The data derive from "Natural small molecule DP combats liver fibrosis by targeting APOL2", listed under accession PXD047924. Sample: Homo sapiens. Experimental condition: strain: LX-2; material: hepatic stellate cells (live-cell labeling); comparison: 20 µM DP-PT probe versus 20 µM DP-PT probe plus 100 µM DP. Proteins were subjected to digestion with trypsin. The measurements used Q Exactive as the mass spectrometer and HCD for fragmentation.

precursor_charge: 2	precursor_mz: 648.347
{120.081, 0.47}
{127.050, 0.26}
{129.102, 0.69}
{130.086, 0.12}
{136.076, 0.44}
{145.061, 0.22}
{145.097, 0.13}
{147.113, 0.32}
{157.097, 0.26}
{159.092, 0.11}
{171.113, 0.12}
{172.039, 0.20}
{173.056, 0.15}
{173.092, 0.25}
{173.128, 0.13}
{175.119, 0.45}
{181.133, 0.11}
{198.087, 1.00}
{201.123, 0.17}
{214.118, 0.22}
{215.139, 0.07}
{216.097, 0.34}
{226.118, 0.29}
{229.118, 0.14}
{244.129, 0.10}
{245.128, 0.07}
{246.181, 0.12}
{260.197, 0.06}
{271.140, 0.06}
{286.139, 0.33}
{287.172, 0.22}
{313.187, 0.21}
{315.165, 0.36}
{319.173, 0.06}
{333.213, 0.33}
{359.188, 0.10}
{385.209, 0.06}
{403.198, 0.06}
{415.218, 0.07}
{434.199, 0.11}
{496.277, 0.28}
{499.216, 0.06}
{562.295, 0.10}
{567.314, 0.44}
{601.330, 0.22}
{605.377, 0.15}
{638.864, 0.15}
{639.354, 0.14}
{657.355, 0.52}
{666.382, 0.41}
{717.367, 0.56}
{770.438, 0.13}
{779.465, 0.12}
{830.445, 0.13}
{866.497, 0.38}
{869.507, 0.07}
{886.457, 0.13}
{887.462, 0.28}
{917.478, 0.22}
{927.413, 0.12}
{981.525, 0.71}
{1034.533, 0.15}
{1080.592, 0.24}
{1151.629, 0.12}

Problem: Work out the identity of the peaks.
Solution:
129.10	y1-H2O
130.09	y1-NH3
136.08	immonium Y
145.06	b1
147.11	y1
171.11	int. AV
173.13	int. SL-CO
198.09	b2-H2O
201.12	int. SL
216.10	b2
246.18	y2
286.14	int. AVD
287.17	a3
315.17	b3
333.21	y3
415.22	int. VDSL
496.28	y4
499.22	b5-H2O
567.31	y5
666.38	y6
779.47	y7
866.50	y8
981.53	y9
1080.59	y10
1151.63	y11

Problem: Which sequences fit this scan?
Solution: [+43.0058]-TAVDSLVAYSVK 90%

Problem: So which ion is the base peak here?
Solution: Peak at m/z 198.087, assigned b2-H2O: the first 2 residues (TA), charge 1+ after loss of water.